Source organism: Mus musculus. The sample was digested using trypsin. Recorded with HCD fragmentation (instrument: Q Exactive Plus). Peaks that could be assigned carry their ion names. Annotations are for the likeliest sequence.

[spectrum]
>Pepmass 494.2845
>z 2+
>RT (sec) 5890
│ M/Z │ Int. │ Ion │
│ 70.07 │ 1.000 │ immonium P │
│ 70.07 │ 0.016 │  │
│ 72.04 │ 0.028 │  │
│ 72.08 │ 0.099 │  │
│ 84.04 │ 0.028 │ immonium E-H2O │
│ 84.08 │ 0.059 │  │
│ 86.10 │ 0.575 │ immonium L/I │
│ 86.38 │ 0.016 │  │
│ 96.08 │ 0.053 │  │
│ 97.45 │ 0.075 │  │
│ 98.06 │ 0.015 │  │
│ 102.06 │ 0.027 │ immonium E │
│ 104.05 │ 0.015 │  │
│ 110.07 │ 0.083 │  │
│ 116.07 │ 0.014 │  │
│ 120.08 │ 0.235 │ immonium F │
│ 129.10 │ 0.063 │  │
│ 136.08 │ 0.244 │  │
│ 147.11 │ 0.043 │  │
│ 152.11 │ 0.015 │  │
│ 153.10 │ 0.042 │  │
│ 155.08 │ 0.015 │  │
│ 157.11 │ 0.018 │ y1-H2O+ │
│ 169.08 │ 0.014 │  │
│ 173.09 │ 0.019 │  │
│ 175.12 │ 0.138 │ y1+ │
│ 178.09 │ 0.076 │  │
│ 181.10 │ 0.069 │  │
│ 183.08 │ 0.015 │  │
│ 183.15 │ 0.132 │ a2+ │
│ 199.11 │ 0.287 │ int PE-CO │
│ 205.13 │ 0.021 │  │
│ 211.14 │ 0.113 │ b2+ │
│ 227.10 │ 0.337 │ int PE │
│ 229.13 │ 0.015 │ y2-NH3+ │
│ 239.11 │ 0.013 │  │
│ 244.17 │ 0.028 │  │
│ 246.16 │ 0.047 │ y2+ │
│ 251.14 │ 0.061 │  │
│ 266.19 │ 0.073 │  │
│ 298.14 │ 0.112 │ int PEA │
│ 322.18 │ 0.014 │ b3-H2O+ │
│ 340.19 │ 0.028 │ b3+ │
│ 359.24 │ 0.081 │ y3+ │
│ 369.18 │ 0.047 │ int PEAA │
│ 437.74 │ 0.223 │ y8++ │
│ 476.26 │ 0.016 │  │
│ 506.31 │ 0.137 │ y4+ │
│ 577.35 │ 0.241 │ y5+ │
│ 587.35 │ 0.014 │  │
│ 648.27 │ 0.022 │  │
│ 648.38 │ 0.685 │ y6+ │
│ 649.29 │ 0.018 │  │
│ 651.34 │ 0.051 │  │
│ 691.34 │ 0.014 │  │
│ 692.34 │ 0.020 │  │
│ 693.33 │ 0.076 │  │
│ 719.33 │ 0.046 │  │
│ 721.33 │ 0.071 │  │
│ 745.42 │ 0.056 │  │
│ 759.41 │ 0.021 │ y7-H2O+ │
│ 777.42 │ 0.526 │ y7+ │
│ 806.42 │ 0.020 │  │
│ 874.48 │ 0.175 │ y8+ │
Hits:
* LPEAAFLAR (very strong, 99%)
Molecular formula: C46H74N12O12; Calculated monoisotopic mass: 986.5549 Da; Precursor mass error: -0.5 ppm; Intensity explained: 75%; Neutral mass: 986.554 Da